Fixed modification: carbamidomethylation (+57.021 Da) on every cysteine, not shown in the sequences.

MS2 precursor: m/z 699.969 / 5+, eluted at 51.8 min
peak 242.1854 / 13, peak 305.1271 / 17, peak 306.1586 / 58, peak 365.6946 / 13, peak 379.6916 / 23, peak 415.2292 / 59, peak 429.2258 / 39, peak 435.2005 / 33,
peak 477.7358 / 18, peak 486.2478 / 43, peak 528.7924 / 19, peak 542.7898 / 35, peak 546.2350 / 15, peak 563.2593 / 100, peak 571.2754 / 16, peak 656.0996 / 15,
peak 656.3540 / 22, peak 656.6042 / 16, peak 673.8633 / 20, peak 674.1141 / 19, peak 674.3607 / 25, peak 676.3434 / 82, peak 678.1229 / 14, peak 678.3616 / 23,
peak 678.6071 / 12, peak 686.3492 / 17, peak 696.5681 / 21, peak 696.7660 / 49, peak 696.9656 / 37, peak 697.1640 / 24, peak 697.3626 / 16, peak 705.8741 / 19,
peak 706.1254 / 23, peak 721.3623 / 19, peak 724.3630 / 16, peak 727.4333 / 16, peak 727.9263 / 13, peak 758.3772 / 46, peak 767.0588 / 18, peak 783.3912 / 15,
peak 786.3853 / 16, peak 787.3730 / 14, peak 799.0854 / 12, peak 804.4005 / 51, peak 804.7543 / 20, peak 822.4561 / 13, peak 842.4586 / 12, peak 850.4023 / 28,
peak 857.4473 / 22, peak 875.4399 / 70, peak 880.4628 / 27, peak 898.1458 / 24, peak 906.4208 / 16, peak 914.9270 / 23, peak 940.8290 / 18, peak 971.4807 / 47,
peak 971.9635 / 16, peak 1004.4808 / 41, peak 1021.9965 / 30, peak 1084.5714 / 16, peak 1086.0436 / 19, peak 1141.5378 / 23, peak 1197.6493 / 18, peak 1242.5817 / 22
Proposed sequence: SKREQEVNILKKTLEEEAKTHEAQIQEMR (prob. 0.99)
Share of listed intensity explained: 74%
Cleavages seen: 19 of 28
Protein: Myosin-9 (MYH9, P35579)
Peak annotations:
peak 242.1854 / 13 int(LK), peak 305.1271 / 17 ?, peak 306.1586 / 58 y2+, peak 365.6946 / 13 ?, peak 379.6916 / 23 b6++, peak 415.2292 / 59 ?, peak 429.2258 / 39 b7++, peak 435.2005 / 33 y3+,
peak 477.7358 / 18 b8-NH3++, peak 486.2478 / 43 b8++, peak 528.7924 / 19 ?, peak 542.7898 / 35 b9++, peak 546.2350 / 15 y4-NH3+, peak 563.2593 / 100 y4+, peak 571.2754 / 16 y9++, peak 656.0996 / 15 ?,
peak 656.3540 / 22 ?, peak 656.6042 / 16 ?, peak 673.8633 / 20 ?, peak 674.1141 / 19 ?, peak 674.3607 / 25 ?, peak 676.3434 / 82 y5+, peak 678.1229 / 14 ?, peak 678.3616 / 23 ?,
peak 678.6071 / 12 ?, peak 686.3492 / 17 ?, peak 696.5681 / 21 precursor-NH3^5, peak 696.7660 / 49 precursor-NH3^5 iso1, peak 696.9656 / 37 precursor-NH3^5 iso2, peak 697.1640 / 24 precursor-NH3^5 iso3, peak 697.3626 / 16 ?, peak 705.8741 / 19 ?,
peak 706.1254 / 23 ?, peak 721.3623 / 19 y12++, peak 724.3630 / 16 y18+++, peak 727.4333 / 16 ?, peak 727.9263 / 13 ?, peak 758.3772 / 46 b6+, peak 767.0588 / 18 y19+++, peak 783.3912 / 15 ?,
peak 786.3853 / 16 y6-H2O+, peak 787.3730 / 14 y6-NH3+, peak 799.0854 / 12 ?, peak 804.4005 / 51 y6+, peak 804.7543 / 20 y20+++, peak 822.4561 / 13 ?, peak 842.4586 / 12 ?, peak 850.4023 / 28 y14++,
peak 857.4473 / 22 b7+, peak 875.4399 / 70 y7+, peak 880.4628 / 27 y22+++, peak 898.1458 / 24 b23+++, peak 906.4208 / 16 y15-NH3++, peak 914.9270 / 23 y15++, peak 940.8290 / 18 b24+++, peak 971.4807 / 47 b8+,
peak 971.9635 / 16 ?, peak 1004.4808 / 41 y8+, peak 1021.9965 / 30 y17++, peak 1084.5714 / 16 b9+, peak 1086.0436 / 19 y18++, peak 1141.5378 / 23 y9+, peak 1197.6493 / 18 b10+, peak 1242.5817 / 22 y10+

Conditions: The sample derives from Homo sapiens. Sample details: clinical group: rheumatoid arthritis; material: CD14+ monocytes; method: LC-MS/MS Q Exactive. Peptides were produced with trypsin as the protease. Fragmentation technique: HCD.